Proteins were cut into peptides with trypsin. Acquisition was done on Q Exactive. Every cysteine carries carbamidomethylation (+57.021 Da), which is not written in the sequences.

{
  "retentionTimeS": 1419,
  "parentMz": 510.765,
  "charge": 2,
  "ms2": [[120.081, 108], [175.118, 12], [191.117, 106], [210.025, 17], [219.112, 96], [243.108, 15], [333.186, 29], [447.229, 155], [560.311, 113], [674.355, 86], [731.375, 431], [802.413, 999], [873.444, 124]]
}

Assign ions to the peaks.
{"175.118": "y1+ +R", "333.186": "y3+ +SA", "447.229": "y4+ +N", "560.311": "y5+ +I", "674.355": "y6+ +N", "731.375": "y7+ +G", "802.413": "y8+ +A", "873.444": "y9+ +A", "219.112": "b2+ +FA", "191.117": "a2+", "243.108": "internal AGN", "120.081": "imm F"}

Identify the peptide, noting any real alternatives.
FAAGNINSAR, confident

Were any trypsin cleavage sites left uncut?
No missed sites.

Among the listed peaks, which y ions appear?
y1, y3, y4, y5, y6, y7, y8 and y9.